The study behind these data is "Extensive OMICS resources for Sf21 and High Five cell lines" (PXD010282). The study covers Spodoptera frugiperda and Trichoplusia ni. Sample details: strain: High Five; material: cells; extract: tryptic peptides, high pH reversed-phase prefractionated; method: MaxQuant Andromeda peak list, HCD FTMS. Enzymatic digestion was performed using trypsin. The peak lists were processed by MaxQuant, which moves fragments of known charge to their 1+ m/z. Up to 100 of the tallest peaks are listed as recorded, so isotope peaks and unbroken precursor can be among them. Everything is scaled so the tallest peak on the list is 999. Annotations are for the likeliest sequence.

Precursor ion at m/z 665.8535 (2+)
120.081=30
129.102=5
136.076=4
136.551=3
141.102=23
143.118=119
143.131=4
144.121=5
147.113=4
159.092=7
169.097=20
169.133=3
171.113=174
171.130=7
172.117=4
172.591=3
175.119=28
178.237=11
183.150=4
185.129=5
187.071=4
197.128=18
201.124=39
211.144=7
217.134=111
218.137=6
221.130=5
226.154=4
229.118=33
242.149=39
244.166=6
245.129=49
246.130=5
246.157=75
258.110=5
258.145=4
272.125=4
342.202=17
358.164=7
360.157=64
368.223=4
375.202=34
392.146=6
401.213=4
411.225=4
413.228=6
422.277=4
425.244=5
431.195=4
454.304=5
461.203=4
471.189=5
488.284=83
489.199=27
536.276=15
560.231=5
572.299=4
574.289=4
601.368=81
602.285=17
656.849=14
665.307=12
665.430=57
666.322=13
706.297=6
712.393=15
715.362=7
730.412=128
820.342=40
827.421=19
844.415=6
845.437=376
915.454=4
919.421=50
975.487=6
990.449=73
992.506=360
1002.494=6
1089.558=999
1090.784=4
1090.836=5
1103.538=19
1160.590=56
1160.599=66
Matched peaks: y9+ at 1089.558; y7+ at 845.437; y8+ at 992.506; b2+ at 171.113; y6+ at 730.412; a2+ at 143.118; int PF-CO at 217.134; y4+ at 488.284; y5+ at 601.368; y2+ at 246.157; int PFD at 360.157; y10+ at 1160.590; int PF at 245.129; b3+ at 242.149; y3+ at 375.202; Imm-F at 120.081; y1+ at 175.119; int PFDE at 489.199; int AP-CO at 141.102; int AP at 169.097; y7-H2O+ at 827.421; int PFDEL at 602.285; y6-H2O+ at 712.393; y9-H2O++ at 536.276; precursor-H2O++ at 656.849; int PFDELL at 715.362; int DEL at 358.164; y8-NH3+ at 975.487; int FDE at 392.146; int PF-CO M+1 at 218.137; int PF M+1 at 246.130; a2+ M+1 at 144.121; int LA at 185.129; int APFD at 431.195; b2+ M+1 at 172.117
Best candidate: GLAPFDELLEAR
Probability correct: 0.99
Lower-ranked matches: none found
PTMs: none
Precursor error: -0.3 ppm
Measured neutral mass: 1329.692 Da
Order not shown by the fragments: G1-L2